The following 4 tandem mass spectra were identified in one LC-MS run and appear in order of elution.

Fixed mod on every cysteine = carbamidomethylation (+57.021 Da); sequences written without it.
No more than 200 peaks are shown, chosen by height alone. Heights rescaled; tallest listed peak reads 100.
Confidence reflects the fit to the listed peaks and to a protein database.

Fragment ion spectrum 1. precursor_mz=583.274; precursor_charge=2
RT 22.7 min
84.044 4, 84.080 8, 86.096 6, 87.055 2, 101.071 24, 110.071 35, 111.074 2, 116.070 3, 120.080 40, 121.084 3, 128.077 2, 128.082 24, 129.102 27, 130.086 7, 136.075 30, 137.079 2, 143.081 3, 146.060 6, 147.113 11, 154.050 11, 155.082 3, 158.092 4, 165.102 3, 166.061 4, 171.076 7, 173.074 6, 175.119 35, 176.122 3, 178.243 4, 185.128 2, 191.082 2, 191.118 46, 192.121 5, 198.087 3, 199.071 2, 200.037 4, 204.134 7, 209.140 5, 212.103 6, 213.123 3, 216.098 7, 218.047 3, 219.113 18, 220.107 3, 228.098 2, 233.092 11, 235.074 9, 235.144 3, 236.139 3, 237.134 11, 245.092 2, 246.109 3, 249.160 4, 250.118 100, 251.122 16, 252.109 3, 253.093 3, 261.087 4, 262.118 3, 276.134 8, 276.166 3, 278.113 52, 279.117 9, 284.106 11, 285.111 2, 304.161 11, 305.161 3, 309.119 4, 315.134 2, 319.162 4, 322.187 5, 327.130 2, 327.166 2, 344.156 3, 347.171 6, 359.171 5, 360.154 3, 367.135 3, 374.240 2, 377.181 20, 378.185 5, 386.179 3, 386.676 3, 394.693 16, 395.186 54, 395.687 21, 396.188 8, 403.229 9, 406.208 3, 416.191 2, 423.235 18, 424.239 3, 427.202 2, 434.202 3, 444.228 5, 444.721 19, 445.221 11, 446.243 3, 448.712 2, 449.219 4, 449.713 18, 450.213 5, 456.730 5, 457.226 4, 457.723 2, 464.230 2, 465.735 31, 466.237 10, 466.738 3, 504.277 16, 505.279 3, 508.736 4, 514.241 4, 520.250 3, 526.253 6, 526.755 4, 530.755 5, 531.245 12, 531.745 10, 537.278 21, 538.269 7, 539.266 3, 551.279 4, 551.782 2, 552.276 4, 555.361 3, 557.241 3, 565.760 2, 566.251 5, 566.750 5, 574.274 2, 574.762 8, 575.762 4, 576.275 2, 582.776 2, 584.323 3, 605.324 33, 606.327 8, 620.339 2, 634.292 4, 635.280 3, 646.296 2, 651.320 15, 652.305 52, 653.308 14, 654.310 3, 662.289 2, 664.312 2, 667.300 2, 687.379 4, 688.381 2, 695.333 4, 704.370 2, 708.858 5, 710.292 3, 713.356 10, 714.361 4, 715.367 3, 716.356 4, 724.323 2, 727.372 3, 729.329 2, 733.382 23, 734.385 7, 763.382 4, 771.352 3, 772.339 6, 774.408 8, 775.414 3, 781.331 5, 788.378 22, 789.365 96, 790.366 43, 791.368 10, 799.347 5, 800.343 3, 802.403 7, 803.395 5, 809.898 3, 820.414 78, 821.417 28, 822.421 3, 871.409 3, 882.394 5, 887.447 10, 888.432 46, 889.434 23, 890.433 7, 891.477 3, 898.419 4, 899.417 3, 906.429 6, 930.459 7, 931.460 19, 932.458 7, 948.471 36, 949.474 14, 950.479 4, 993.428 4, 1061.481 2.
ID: NYVHDNTFR
Posterior probability: 0.99
Fragment matches: 250.118: a2+ | 789.365: y6+ | 395.186: y6++ | 278.113: b2+ | 652.305: y5+ | 888.432: y7+ | 790.366: y6+ M+1 | 120.080: imm(F) | 175.119: y1+ | 110.071: imm(H) | 136.075: imm(Y) | 889.434: y7+ M+1 | 537.278: y4+ | 395.687: y6++ M+1 | 377.181: b3+ | 444.721: y7++ | 423.235: y3+ | 251.122: a2+ M+1 | 653.308: y5+ M+1 | 237.134: int(VH) | 445.221: y7++ M+1 | 791.368: y6+ M+2 | 279.117: b2+ M+1 | 396.188: y6++ M+2 | 574.762: precursor-NH3++ | 216.098: int(NT) | 890.433: y7+ M+2 | 772.339: y6-NH3+ | 526.253: y8++ | 359.171: b3-H2O+ | 209.140: int(VH-CO) | 378.185: b3+ M+1 | 322.187: y2+ | 514.241: b4+ | 158.092: y1-NH3+ | 634.292: y5-H2O+ | 526.755: y8++ M+1 | 261.087: b2-NH3+ | 198.087: int(NT-H2O) | 771.352: y6-H2O+ | 635.280: y5-NH3+ | 176.122: y1+ M+1 | 253.093: int(HD) | 424.239: y3+ M+1 | 654.310: y5+ M+2 | 406.208: y3-NH3+ | 360.154: b3-NH3+ | 520.250: y4-NH3+ | 871.409: y7-NH3+ | 121.084: imm(F) M+1 | 386.676: y6-NH3++ | 367.135: int(HDN) | 386.179: y6-H2O++ | 87.055: a1+ | 315.134: b5++ | 137.079: imm(Y) M+1 | 111.074: imm(H) M+1
Likely interfering peptide: AFQSQTTVER [z=2] - 219.113: b2+ | 304.161: y2+ | 347.171: b3+ | 403.229: y3+ | 434.202: b4+ | 504.277: y4+ | 605.324: y5+ | 733.382: y6+ | 820.414: y7+ | 948.471: y8+

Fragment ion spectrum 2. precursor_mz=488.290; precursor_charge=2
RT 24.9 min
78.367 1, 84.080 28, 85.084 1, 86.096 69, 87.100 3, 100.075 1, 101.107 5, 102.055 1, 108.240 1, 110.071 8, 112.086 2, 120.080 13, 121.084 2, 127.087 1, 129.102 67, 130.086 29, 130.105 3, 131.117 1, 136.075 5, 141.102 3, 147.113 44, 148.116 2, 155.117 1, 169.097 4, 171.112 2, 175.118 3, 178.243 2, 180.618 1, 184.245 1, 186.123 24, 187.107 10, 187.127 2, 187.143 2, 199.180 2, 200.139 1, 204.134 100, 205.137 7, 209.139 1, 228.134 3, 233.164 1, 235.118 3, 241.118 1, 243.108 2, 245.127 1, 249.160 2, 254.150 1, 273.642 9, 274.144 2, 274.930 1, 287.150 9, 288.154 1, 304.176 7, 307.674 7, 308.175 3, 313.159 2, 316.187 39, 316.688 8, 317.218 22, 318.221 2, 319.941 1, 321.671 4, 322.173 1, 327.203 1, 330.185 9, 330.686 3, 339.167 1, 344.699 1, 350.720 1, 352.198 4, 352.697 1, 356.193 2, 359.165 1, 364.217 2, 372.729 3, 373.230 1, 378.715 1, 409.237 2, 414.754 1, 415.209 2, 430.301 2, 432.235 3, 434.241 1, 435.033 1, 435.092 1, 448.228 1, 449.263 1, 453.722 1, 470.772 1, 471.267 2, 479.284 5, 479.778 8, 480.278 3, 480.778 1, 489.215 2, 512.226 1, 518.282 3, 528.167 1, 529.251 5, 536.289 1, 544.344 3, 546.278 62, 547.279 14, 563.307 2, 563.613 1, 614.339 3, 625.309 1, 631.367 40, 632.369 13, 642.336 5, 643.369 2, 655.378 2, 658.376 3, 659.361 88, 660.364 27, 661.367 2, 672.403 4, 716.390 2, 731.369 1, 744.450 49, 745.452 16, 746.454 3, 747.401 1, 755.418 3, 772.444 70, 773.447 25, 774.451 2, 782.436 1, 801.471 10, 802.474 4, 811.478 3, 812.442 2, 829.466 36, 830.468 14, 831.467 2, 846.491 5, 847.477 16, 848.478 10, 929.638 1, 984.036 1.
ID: FRQNLLGK
Posterior probability: 0.99
Fragment matches: 204.134: y2+ | 659.361: b5+ | 772.444: b6+ | 86.096: imm(L/I) | 129.102: y1-H2O+ | 546.278: b4+ | 744.450: a6+ | 147.113: y1+ | 631.367: a5+ | 829.466: b7+ | 130.086: y1-NH3+ | 84.080: imm(K-NH3) | 660.364: b5+ M+1 | 773.447: b6+ M+1 | 186.123: y2-H2O+ | 317.218: y3+ | 745.452: a6+ M+1 | 830.468: b7+ M+1 | 547.279: b4+ M+1 | 120.080: imm(F) | 632.369: a5+ M+1 | 801.471: a7+ | 187.107: y2-NH3+ | 273.642: b4++ | 330.185: b5++ | 287.150: b2-NH3+ | 479.778: precursor-NH3++ | 205.137: y2+ M+1 | 304.176: b2+ | 479.284: precursor-H2O++ | 101.107: imm(K) | 529.251: b4-NH3+ | 642.336: b5-NH3+ | 802.474: a7+ M+1 | 321.671: b5-NH3++ | 672.403: y6+ | 130.105: y1-H2O+ M+1 | 480.278: precursor-NH3++ M+1 | 432.235: b3+ | 811.478: y7-NH3+ | 518.282: a4+ | 755.418: b6-NH3+ | 330.686: b5++ M+1 | 228.134: int(NL) | 544.344: y5+ | 746.454: a6+ M+2 | 87.100: imm(L/I) M+1 | 774.451: b6+ M+2 | 318.221: y3+ M+1 | 655.378: y6-NH3+ | 430.301: y4+ | 274.144: b4++ M+1 | 415.209: b3-NH3+ | 187.127: y2-H2O+ M+1 | 356.193: int(QNL) | 243.108: int(QN) | 171.112: int(LG) | 112.086: imm(R-NH3) | 812.442: b7-NH3+ | 661.367: b5+ M+2 | 121.084: imm(F) M+1 | 831.467: b7+ M+2 | 148.116: y1+ M+1 | 85.084: imm(K-NH3) M+1 | 288.154: b2-NH3+ M+1 | 200.139: int(NL-CO) | 322.173: b5-NH3++ M+1 | 414.754: y7++ | 480.778: precursor-NH3++ M+2

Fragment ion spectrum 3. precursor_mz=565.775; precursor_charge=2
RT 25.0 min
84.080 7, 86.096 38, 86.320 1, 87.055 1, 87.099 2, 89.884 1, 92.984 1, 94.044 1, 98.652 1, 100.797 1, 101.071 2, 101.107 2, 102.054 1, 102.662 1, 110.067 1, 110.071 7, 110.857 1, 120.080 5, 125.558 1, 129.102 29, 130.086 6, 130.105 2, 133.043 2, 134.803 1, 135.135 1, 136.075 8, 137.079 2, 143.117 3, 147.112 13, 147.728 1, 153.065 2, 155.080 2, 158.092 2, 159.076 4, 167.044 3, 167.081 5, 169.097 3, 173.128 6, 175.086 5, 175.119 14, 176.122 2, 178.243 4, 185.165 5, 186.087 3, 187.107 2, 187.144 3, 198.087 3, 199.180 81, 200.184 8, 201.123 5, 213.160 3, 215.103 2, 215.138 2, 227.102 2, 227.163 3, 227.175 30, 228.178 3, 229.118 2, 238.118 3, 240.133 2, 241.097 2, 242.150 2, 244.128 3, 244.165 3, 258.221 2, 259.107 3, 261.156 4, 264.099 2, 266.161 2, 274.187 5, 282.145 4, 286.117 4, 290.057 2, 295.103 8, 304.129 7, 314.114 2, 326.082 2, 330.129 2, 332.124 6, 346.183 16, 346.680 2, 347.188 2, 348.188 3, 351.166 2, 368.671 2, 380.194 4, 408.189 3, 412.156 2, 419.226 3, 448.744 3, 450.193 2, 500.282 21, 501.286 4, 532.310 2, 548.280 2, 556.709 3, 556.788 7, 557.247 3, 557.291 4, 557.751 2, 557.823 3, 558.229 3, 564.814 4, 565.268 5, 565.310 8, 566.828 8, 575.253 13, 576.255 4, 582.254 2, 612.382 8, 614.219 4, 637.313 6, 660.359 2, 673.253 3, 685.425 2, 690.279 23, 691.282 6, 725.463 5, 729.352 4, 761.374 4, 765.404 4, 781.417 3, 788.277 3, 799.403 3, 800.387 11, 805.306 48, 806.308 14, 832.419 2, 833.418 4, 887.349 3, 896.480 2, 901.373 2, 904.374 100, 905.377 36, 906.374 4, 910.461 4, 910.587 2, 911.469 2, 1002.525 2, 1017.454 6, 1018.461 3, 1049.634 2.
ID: LIVDDNDNGR
Posterior probability: 0.99
Fragment matches: 904.374: y8+ | 199.180: a2+ | 805.306: y7+ | 86.096: imm(L/I) | 905.377: y8+ M+1 | 227.175: b2+ | 690.279: y6+ | 346.183: y3+ | 806.308: y7+ M+1 | 175.119: y1+ | 575.253: y5+ | 200.184: a2+ M+1 | 1017.454: y9+ | 691.282: y6+ M+1 | 185.165: int(IV-CO) | 576.255: y5+ M+1 | 906.374: y8+ M+2 | 557.247: y5-H2O+ | 887.349: y8-NH3+ | 213.160: int(IV) | 1018.461: y9+ M+1 | 228.178: b2+ M+1 | 788.277: y7-NH3+ | 673.253: y6-NH3+ | 558.229: y5-NH3+ | 330.129: int(VDD) | 215.103: int(VD) | 158.092: y1-NH3+ | 187.107: int(VD-CO) | 347.188: y3+ M+1 | 176.122: y1+ M+1 | 87.099: imm(L/I) M+1 | 87.055: imm(N)

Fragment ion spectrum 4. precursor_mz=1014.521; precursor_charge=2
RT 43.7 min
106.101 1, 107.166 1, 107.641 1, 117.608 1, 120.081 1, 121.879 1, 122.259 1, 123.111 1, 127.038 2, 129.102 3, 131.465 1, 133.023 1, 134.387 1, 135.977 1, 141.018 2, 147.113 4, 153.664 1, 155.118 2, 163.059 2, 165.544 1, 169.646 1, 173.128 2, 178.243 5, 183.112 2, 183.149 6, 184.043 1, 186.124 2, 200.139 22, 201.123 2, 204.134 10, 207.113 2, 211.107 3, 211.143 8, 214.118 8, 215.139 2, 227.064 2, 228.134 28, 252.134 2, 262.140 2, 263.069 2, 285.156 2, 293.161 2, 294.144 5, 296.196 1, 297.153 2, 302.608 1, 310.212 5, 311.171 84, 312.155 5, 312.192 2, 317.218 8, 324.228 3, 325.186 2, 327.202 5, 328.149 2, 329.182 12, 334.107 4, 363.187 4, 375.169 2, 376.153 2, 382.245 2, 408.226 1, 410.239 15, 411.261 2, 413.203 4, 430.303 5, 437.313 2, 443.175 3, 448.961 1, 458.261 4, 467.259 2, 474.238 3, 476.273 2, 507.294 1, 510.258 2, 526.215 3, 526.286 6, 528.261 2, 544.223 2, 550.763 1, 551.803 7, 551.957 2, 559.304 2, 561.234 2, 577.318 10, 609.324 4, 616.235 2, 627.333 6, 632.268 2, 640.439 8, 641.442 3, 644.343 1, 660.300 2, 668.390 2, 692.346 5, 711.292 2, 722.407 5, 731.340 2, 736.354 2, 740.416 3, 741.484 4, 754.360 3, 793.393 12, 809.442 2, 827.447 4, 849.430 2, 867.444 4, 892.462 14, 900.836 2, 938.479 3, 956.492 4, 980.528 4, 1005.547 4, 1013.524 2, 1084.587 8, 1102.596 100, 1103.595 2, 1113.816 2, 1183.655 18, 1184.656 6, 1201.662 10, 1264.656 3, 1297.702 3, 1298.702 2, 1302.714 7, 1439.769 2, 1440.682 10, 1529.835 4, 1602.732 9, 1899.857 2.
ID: VNLM[Oxidation]DAANPETDTPIIIGK
Posterior probability: 0.90
Fragment matches: 1183.655: y11+ | 410.239: b4-CH4SO+ | 204.134: y2+ | 214.118: b2+ | 640.439: y6+ | 317.218: y3+ | 1184.656: y11+ M+1 | 327.202: b3+ | 430.303: y4+ | 741.484: y7+ | 147.113: y1+ | 1297.702: y12+ | 641.442: y6+ M+1 | 129.102: y1-H2O+ | 474.238: b4+ | 660.300: b6+ | 1298.702: y12+ M+1 | 186.124: a2+ | 1439.769: y14+ | 731.340: b7+

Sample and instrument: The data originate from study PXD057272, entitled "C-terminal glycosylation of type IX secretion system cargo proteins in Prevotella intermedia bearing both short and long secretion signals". Species: Prevotella intermedia ATCC 25611 = DSM 20706. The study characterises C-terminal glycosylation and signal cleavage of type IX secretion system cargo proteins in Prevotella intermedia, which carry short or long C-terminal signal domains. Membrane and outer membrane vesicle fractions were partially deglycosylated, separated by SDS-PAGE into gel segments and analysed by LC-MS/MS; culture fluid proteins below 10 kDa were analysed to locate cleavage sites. Experimental condition: strain: ATCC 25611; medium: brain-heart infusion and tryptic soy broth with hemin, vitamin K and cysteine; time: 24 h growth. Protein digestion was performed with trypsin. Spectra were acquired on Orbitrap Fusion Lumos.